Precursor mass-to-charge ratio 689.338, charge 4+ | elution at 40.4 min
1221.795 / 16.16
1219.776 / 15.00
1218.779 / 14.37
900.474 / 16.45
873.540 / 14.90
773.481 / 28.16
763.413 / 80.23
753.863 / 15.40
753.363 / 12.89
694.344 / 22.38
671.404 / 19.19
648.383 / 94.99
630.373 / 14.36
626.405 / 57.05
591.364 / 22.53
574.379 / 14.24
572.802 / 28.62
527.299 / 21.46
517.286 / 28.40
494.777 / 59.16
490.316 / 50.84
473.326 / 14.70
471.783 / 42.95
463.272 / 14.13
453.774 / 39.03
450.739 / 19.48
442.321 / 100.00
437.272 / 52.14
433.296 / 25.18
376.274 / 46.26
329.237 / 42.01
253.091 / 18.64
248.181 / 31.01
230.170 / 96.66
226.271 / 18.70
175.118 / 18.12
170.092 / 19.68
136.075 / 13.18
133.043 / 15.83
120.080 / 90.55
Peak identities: 120.080 F immonium, 133.043 C(cam) immonium, 230.170 whole tag, 376.274 y1, 433.296 y2, 450.739 y7(2+), 490.316 y3, 591.364 y4, 630.373 y5-H2O, 648.383 y5, 763.413 y6, 900.474 y7
Suggested sequence: [+229.1629]-IIPQFM[+15.9949]C[+57.0215]QGGDFTNHN[+0.9840]GTGGK[+229.1629]
Est. probability: 0.85
Mods: a TMT 6/10/11-plex tag on the N-terminus, oxidation on M6, carbamidomethylation on C7, deamidation on N16 and a TMT 6/10/11-plex tag on K21
Molecular formula: C113[13C]8H186N30[15N]2O37S2
Theoretical neutral mass: 2753.3307 Da
Explained intensity: 42%
Backbone bonds with an ion: 7 of 20
Source protein: Peptidyl-prolyl cis-trans isomerase E (PPIE, Q9UNP9)
Residues the ladder does not order: I1-N14

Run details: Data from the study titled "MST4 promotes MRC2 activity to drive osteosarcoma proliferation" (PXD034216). The sample was taken from Homo sapiens. The sample: strain: SaOS-2; material: osteosarcoma cells; tmt mix: MST4 overexpression and empty vector control, three replicates each. Digestion: trypsin. Tandem mass spectra were obtained on Orbitrap Fusion by means of HCD fragmentation.